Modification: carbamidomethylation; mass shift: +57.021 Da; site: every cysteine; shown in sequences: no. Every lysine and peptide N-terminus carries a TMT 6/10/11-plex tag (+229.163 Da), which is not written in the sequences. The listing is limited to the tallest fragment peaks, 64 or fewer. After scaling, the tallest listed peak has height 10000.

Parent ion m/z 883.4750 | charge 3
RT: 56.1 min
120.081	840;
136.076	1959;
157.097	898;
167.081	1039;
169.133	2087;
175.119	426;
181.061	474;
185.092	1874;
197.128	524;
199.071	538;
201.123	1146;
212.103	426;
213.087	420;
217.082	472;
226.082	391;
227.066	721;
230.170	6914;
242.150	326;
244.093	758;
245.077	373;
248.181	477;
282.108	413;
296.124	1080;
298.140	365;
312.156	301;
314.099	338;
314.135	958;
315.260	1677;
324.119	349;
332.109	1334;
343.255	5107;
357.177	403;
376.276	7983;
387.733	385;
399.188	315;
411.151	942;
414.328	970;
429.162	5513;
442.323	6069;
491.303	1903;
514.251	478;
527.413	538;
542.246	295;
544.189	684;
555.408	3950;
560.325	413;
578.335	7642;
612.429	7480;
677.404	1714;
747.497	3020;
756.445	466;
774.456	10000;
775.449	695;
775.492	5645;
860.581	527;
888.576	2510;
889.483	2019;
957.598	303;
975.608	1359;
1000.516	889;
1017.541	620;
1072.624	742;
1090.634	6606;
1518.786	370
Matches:
1. LVLGYLSDPSEDIQDPVSDK - 0.99
Formula: C112[13C]8H192N24[15N]2O40 | Share of listed intensity explained: 94% | Cleavages seen: 16 of 19 | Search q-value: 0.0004 | Protein match: Phospholipase D1 (Pld1, P70496) | Observed mass: 2647.403 Da | Stretches of unproven order: P9-D12
Explained peaks: y1 (376.276); y2 (491.303); y3 (578.335); y4 (677.404); y5 (774.456); y5++ (387.733); y6 (889.483); y7 (1017.541); b1 (343.255); b2 (442.323); b3 (555.408); b4 (612.429); b5 (775.492); b6 (888.576); b7 (975.608); b8 (1090.634); b12 (1518.786); y3-H2O (560.325); y5-H2O (756.445); y7-NH3 (1000.516); b7-H2O (957.598); b8-H2O (1072.624); a1 (315.260); a2 (414.328); a3 (527.413); a5 (747.497); a6 (860.581); int. PS-CO (157.097); int. PS-H2O (167.081); int. PV-CO (169.133); int. PS (185.092); int. PV (197.128); int. SE-H2O (199.071); int. LS (201.123); int. DP (213.087); int. SE (217.082); int. ED-H2O (227.066); int. IQ (242.150); int. QD (244.093); int. ED (245.077); int. PSE-H2O (296.124); int. DPV (312.156); int. SED-H2O (314.099); int. PSE (314.135); int. SED (332.109); int. DIQ (357.177); int. DPVS (399.188); int. DPSE (429.162); int. PSEDI (542.246); Imm-Y (136.076); intact tag (230.170)

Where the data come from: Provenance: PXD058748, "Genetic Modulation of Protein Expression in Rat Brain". Organism of origin: Rattus norvegicus. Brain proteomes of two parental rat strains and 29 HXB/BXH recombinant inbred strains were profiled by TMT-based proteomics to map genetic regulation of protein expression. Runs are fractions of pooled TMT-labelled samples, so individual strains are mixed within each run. Recorded for this sample: material: whole brain. Proteins were proteolysed with trypsin. These are HCD spectra acquired on Orbitrap Fusion.